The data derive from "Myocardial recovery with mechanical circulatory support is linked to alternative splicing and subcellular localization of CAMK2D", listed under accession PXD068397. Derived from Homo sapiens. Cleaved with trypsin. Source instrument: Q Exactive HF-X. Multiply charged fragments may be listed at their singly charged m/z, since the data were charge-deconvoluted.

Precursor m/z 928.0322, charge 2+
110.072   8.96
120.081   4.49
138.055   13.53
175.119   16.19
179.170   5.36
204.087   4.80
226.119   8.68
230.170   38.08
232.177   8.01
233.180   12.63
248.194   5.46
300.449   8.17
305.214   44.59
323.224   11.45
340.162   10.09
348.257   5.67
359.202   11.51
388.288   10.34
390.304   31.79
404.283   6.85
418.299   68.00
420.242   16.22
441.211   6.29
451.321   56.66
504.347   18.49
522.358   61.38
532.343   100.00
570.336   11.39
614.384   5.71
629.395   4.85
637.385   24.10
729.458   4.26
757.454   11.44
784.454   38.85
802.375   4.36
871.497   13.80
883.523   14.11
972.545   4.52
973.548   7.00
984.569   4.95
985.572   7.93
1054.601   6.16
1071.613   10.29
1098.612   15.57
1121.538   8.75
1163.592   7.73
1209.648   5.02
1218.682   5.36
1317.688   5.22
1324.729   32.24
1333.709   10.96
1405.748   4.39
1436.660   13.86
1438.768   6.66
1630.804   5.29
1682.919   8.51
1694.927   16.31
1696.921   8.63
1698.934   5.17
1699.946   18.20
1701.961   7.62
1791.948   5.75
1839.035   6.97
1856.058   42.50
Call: [TMTpro]-LNPQNTVFDAK[TMTpro] (firm)
Modifications: a TMTpro tag on the N-terminus and a TMTpro tag on K11 | Molecular formula: C71[13C]14H137N17[15N]4O24 | Monoisotopic mass: 1854.0496 Da | Explained intensity: 57% | Bonds covered: 10 of 10 | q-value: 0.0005 | Organism: Homo sapiens | Precursor neutral mass: 1854.050 Da | Peptide ends: one end was not made by the enzyme | Order taken from the database: none
Ion assignments: Imm-F (120.08), internal-PQ (226.12), whole tag (305.21), internal-NPQ (340.16), a1 (390.30), b1 (418.30), internal-PQNT (441.21), y1 (451.32), a2 (504.35), y2 (522.36), b2 (532.34), b3 (629.40), y3 (637.39), a4 (729.46), b4 (757.45), y4 (784.45), b5 (871.50), y5 (883.52), b6 (972.55), y6 (984.57), b7 (1071.61), y7 (1098.61), y8-NH3 (1209.65), b8 (1218.68), b9 (1333.71)